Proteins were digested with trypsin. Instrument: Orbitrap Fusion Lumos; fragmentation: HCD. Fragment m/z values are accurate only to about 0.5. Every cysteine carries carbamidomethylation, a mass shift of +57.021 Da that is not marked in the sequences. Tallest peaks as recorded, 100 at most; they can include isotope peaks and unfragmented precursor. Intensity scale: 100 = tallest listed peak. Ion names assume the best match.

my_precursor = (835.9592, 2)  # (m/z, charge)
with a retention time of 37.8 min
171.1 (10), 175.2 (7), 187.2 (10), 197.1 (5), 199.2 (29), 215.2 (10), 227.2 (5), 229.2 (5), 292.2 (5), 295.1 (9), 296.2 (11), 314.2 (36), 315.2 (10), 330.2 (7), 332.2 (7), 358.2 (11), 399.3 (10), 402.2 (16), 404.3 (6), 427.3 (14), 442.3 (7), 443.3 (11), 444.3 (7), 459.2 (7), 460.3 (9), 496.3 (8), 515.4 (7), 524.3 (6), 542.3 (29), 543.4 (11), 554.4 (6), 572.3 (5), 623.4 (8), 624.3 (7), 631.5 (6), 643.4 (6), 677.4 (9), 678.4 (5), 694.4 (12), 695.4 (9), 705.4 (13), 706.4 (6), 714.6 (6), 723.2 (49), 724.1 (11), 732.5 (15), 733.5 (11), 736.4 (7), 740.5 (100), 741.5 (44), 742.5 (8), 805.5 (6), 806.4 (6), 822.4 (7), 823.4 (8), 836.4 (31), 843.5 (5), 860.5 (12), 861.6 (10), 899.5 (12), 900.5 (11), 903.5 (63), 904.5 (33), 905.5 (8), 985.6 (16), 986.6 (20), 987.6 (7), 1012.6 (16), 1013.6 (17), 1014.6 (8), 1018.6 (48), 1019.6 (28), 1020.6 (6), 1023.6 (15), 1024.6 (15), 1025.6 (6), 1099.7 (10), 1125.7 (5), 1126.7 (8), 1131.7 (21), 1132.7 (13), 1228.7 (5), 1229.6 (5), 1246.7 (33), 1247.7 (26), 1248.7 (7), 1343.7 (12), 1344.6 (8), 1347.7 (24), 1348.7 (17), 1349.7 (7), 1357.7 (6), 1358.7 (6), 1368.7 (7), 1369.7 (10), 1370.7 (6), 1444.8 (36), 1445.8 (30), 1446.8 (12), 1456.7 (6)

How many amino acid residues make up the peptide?
15 amino acid residues.

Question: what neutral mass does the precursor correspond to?
Applying (m/z − 1.00728) × 2 yields 1669.904 Da.

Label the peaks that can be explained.
y1 (175.2) | y4 (402.2) | y5 (515.4) | y6 (643.4) | y7 (740.5) | y8 (903.5) | y9 (1018.6) | y10 (1131.7) | y11 (1246.7) | y12 (1347.7) | y13 (1444.8) | y13++ (723.2) | b2 (227.2) | y11-H2O (1228.7) | a2 (199.2) | a3 (296.2) | y7 isotope (741.5) | y8 isotope (904.5) | y9 isotope (1019.6) | y10 isotope (1132.7) | y11 isotope (1247.7) | y12 isotope (1348.7) | y13 isotope (1445.8)

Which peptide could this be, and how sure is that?
1. LIPTDLDYPQIGGLR | 0.99

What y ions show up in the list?
y1, y4, y5, y6, y7, y8, y9, y10, y11, y12 and y13.